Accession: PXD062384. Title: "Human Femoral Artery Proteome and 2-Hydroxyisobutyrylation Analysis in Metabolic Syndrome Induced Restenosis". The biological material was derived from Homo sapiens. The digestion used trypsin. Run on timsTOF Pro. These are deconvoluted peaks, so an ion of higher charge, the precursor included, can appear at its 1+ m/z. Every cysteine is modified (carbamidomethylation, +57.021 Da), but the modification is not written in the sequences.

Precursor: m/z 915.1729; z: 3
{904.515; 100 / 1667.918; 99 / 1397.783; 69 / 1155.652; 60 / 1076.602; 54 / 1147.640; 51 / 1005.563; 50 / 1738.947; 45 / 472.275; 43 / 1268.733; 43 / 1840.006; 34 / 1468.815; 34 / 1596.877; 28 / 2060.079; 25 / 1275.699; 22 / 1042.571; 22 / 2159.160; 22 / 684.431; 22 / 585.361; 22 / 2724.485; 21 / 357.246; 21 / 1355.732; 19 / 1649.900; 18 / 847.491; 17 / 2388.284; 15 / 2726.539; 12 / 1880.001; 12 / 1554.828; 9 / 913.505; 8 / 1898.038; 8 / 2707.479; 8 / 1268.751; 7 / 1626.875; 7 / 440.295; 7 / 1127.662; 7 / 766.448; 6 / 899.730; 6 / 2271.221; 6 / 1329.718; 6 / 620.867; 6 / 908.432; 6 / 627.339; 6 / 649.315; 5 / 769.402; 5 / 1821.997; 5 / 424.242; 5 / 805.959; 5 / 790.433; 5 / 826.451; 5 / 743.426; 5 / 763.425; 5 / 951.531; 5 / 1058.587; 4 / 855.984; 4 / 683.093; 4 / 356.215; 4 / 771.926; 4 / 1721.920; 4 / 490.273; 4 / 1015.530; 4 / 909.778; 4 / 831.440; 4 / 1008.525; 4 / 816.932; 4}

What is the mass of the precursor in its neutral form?
2742.497 Da [(m/z − 1.00728) × 3].

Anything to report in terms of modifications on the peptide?
No, none to report.

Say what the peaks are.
[(357.246, "y3"), (440.295, "b4"), (472.275, "y4"), (585.361, "y5"), (684.431, "y6"), (766.448, "b8"), (790.433, "b15-NH3++"), (847.491, "y7"), (904.515, "y8"), (1005.563, "y9"), (1042.571, "b10"), (1058.587, "y10-H2O"), (1076.602, "y10"), (1127.662, "a11"), (1147.640, "y11"), (1155.652, "b11"), (1268.733, "b12"), (1275.699, "y12"), (1329.718, "y13-NH3"), (1397.783, "b13"), (1468.815, "b14"), (1596.877, "b15"), (1649.900, "b16-H2O"), (1667.918, "b16"), (1721.920, "b17-NH3"), (1738.947, "b17"), (1821.997, "b18-H2O"), (1840.006, "b18"), (1880.001, "b19-NH3"), (2060.079, "b20"), (2159.160, "b21")]

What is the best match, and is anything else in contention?
GIIRPGTAFELLEAQAATGYVIDPIK (confident)

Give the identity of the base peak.
The peak at m/z 904.515 is assigned to y8, which represents the last 8 residues (GYVIDPIK), charge 1+.

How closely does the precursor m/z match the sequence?
From the calculated m/z, 915.1725, an error of +0.5 ppm follows.